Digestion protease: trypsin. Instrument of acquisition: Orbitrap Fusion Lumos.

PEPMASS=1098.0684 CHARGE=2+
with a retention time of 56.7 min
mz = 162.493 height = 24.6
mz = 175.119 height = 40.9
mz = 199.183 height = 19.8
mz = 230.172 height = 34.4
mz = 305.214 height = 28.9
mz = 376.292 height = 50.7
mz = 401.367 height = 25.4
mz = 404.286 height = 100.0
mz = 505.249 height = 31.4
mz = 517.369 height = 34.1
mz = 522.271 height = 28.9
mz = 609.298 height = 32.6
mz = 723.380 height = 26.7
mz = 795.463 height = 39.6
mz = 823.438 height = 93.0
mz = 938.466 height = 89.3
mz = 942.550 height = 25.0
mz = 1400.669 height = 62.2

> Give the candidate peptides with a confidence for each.
#1 [TMTpro]-VLYDFVTDDTISPYSR | secure

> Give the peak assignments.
[(175.119, "y1"), (305.214, "whole tag"), (376.292, "a1"), (404.286, "b1"), (505.249, "y4-17"), (517.369, "b2"), (522.271, "y4"), (609.298, "y5"), (795.463, "b4"), (823.438, "y7"), (938.466, "y8"), (1400.669, "y12")]

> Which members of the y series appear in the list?
y1, y4, y5, y7, y8 and y12.

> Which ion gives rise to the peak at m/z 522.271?
m/z 522.271, ion y4, the last 4 residues (PYSR), charge 1+.